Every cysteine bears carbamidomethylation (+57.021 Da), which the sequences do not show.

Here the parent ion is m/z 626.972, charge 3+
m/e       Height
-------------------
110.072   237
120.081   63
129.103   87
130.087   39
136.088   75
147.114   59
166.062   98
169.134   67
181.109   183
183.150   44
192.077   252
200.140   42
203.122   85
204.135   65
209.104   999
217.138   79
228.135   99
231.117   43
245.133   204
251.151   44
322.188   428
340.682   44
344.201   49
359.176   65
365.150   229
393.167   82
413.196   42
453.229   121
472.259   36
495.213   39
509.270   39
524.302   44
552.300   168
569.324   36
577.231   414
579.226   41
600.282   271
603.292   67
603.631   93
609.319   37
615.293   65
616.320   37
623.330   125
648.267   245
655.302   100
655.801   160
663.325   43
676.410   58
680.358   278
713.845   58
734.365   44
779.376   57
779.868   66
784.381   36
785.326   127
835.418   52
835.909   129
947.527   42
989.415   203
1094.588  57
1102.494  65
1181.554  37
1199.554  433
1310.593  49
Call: AHLMVQPLGFHAPDCGK with an M+1 precursor
Certainty: probable
Modifications: only the fixed ones
Formula: C83H128N24O22S2
Matched intensity: 46%
Cleavages seen: 8 of 16
Protein: S-methylmethionine--homocysteine S-methyltransferase BHMT2 (BHMT2, Q9H2M3)
Location: 233-249
Species: Homo sapiens
Measured neutral mass: 1877.894 Da (M+1 peak)
Explained peaks: 147.11 = y1 +K; 204.14 = y2 +G; 835.42 = y15++; 209.10 = b2 +AH; 322.19 = b3 +L; 453.23 = b4 +M; 552.30 = b5 +V; 680.36 = b6 +Q; 340.68 = b6++; 1094.59 = b10; 129.10 = y1-H2O; 130.09 = y1-NH3; 1181.55 = y11-NH3; 655.30 = y12-NH3++; 663.33 = b6-NH3; 181.11 = a2; 524.30 = a5; 344.20 = internal LMV; 359.18 = internal MVQ; 413.20 = internal GFHA; 472.26 = internal LMVQ; 623.33 = internal PLGFHA; 110.07 = imm(H); 120.08 = imm(F); 655.80 = y12-NH3++ iso1

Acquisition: The sample comes from Homo sapiens. Digested with trypsin. Spectra were acquired by HCD fragmentation.